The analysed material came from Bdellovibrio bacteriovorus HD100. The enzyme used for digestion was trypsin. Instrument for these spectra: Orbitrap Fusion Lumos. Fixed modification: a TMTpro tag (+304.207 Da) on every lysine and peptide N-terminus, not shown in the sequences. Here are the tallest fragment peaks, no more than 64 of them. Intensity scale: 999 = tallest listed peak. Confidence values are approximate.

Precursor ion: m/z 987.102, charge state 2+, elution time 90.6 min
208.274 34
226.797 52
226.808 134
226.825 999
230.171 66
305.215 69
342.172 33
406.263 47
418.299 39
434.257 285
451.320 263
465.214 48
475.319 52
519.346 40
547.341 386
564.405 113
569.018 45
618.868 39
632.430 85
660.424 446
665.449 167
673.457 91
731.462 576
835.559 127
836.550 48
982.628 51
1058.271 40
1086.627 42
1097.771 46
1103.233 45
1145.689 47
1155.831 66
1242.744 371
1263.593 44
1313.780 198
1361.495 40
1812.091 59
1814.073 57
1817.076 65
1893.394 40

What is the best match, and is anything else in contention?
* ELIAPYFGLTLK: 99%

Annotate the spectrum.
451.320: y1 +K, 564.405: y2 +L, 665.449: y3 +T, 835.559: y5 +GL, 982.628: y6 +F, 1145.689: y7 +Y, 1242.744: y8 +P, 1313.780: y9 +A, 434.257: b1 +E, 547.341: b2 +L, 660.424: b3 +I, 731.462: b4 +A, 406.263: a1, 519.346: a2, 632.430: a3, 465.214: int(PYFG), 305.215: tag ion

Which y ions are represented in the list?
y1, y2, y3, y5, y6, y7, y8 and y9.

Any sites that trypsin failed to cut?
There are none.

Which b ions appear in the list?
b1, b2, b3 and b4.